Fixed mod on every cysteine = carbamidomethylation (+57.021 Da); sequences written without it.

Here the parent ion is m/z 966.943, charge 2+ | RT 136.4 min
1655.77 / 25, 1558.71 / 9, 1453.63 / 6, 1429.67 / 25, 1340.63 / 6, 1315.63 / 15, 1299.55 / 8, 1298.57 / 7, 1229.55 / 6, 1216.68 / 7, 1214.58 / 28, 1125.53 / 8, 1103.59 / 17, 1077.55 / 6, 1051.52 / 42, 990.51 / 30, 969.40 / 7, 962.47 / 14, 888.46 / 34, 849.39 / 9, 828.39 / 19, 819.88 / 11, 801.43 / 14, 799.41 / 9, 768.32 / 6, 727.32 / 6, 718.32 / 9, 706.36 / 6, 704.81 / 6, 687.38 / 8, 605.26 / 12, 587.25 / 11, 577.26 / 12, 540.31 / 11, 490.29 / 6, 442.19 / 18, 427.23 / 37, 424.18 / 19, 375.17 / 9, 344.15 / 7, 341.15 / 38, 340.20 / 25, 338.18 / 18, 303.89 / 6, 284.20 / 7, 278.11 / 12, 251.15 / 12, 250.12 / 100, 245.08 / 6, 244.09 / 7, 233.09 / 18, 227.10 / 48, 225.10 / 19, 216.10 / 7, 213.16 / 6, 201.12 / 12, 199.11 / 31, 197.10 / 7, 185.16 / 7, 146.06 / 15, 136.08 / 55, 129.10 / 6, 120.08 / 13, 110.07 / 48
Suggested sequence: NYPENTYYSNFISHLA
Posterior probability: 99%
Mods: none | Theoretical neutral mass: 1931.8690 Da | Bond coverage: 12 of 15 | Protein match: Carbonic anhydrase 6 (CA6, P23280) | Precursor neutral mass: 1931.871 Da
Fragment assignments: 340.20: y3+, 427.23: y4+, 540.31: y5+, 687.38: y6+, 801.43: y7+, 888.46: y8+, 1051.52: y9+, 1214.58: y10+, 1315.63: y11+, 1429.67: y12+, 1558.71: y13+, 1655.77: y14+, 828.39: y14++, 278.11: b2+, 375.17: b3+, 819.88: y14-NH3++, 250.12: a2+, 197.10: internal SH-CO, 199.11: internal PE-CO, 201.12: internal IS, 216.10: internal NT, 225.10: internal SH, 227.10: internal PE, 244.09: internal EN, 251.15: internal HL, 338.18: internal ISH, 341.15: internal PEN, 442.19: internal PENT, 605.26: internal PENTY, 768.32: internal PENTYY, 110.07: imm(H), 120.08: imm(F), 136.08: imm(Y)

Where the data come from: In terms of species, the sample is from Homo sapiens. The experiment used HCD for fragmentation.